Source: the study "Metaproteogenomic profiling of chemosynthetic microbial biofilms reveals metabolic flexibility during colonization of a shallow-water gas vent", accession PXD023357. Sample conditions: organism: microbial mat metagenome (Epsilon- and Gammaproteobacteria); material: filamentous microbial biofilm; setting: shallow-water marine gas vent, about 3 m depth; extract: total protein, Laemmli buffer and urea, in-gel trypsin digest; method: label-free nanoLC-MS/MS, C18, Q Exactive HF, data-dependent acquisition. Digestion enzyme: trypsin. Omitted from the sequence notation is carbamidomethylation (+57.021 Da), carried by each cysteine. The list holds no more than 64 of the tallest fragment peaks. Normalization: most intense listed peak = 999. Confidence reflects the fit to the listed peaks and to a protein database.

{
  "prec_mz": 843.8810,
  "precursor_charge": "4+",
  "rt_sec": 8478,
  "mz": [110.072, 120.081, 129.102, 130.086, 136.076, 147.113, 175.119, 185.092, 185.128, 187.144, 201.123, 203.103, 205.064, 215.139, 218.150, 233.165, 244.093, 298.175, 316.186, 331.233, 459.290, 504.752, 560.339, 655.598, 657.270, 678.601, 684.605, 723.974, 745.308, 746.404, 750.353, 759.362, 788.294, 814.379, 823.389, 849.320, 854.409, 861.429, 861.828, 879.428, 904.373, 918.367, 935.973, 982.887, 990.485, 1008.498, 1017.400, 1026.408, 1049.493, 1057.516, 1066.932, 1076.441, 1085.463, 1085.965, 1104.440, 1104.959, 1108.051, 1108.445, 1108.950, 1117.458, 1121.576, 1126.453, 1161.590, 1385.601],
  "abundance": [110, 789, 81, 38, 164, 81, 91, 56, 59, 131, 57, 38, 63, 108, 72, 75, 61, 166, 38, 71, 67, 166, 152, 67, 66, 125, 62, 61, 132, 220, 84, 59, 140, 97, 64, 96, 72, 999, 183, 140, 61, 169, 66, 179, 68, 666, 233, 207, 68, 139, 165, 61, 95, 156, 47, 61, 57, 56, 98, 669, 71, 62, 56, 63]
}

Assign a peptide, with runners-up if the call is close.
M[Oxidation]GNEYTHPDDFDHFIESVTLFN[Deamidated]GETQLAK
Reliability: 0.98

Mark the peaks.
861.429	y8
120.081	Imm-F
1117.458	b19-H2O^2
1008.498	y9
1017.400	b17-H2O^2
746.404	y7
1026.408	b17^2
861.828	b14^2
982.887	b16^2
918.367	b15^2
504.752	y9^2
1066.932	b18-H2O^2
136.076	Imm-Y
560.339	y5
788.294	b13^2
187.144	internal TL-CO
110.072	Imm-H
215.139	internal TL
849.320	b7
147.113	y1
129.102	y1-H2O
218.150	y2
1121.576	y10
331.233	y3
990.485	y9-H2O
655.598	b16^3
459.290	y4
205.064	b2
1126.453	b19^2
684.605	b17^3
244.093	internal NE
185.128	internal LA
201.123	y2-NH3
130.086	y1-NH3

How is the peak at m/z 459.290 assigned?
The signal at m/z 459.290 corresponds to y4, namely the last 4 residues (QLAK), charge 1+.

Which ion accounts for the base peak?
The signal at m/z 861.429 is annotated y8: the last 8 residues (NGETQLAK), charge 1+.